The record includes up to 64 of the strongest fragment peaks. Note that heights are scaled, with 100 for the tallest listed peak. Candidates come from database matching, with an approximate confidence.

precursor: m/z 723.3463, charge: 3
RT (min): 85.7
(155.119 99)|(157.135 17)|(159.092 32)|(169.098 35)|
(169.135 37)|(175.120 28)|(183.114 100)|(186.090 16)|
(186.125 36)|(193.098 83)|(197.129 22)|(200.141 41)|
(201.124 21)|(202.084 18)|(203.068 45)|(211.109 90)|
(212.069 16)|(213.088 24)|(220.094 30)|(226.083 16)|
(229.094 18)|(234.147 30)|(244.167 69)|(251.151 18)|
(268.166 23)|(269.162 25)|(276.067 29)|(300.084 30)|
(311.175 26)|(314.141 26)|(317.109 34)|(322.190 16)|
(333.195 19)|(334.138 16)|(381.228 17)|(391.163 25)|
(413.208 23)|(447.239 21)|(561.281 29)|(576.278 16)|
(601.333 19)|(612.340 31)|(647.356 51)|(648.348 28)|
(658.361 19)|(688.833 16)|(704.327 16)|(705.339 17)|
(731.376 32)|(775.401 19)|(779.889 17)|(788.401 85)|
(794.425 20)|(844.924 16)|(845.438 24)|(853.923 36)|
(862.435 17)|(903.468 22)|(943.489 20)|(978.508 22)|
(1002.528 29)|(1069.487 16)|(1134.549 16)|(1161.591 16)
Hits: {"KAPDTVYQK[Carbamidomethyl]LMENMQNNS": "70%", "something else": "30%"}
Precursor neutral mass: 2167.017 Da
Fragment matches: b2-NH3+ = 183.114, b2+ = 200.141, y2-H2O+ = 202.084, y2-NH3+ = 203.068, y2+ = 220.094, y3-NH3+ = 317.109, y3+ = 334.138, int PDTV = 413.208, b10++ = 601.333, b6+ = 612.340, int PDTVYQ = 704.327, b12++ = 731.376, b7+ = 775.401, b13-NH3++ = 779.889, b13++ = 788.401, b14-H2O++ = 844.924, b14++ = 853.923, b8+ = 903.468

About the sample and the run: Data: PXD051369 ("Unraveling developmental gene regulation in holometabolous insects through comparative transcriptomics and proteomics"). The sample was sourced from Bombyx mori. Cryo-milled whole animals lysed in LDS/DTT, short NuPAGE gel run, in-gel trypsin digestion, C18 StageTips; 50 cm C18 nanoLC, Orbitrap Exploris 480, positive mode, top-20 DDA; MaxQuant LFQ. Experimental condition: material: whole animal; time: egg, freshly laid (white); stage: egg. Enzyme: trypsin. Fragmentation by HCD; spectra measured on Orbitrap Exploris 480.